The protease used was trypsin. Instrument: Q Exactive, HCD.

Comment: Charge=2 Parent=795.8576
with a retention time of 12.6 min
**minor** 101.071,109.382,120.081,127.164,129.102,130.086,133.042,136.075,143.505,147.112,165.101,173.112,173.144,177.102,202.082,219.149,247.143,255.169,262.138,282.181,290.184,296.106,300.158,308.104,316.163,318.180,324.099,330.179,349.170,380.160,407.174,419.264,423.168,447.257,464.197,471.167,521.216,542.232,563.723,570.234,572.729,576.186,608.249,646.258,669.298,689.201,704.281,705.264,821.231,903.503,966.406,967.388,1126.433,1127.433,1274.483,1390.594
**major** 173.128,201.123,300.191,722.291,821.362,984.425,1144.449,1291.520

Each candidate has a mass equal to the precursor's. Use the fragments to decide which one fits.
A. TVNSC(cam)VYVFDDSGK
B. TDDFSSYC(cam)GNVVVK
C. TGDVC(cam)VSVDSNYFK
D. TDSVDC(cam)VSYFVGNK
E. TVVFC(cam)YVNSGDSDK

E
Matched b and y ions by option: 4 for A, 1 for B, 1 for C, 2 for D and 17 for E.

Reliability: high, 99%
Identified fragments:
201.123	b2+
173.128	a2+
1291.520	y11+
984.425	y9+
722.291	y7+
1144.449	y10+
300.191	b3+
821.362	y8+
608.249	y6+
1390.594	y12+
120.081	imm F
219.149	int(VF-CO)
521.216	y5+
308.104	int(FC(cam))
349.170	y3+
133.042	imm C(cam)
407.174	int(VFC(cam))
129.102	y1-H2O+
471.167	int(FC(cam)Y)
1127.433	y10-NH3+
296.106	int(C(cam)Y-CO)
705.264	y7-NH3+
324.099	int(C(cam)Y)
147.112	y1+
247.143	int(VF)
130.086	y1-NH3+
572.729	y10++
136.075	imm Y
423.168	int(C(cam)YV)
464.197	y4+
570.234	int(VFC(cam)Y)
447.257	b4+
262.138	y2+
419.264	a4+
563.723	y10-H2O++
646.258	y11++
1126.433	y10-H2O+
966.406	y9-H2O+
967.388	y9-NH3+
704.281	y7-H2O+
282.181	b3-H2O+
202.082	int(NS)
1274.483	y11-NH3+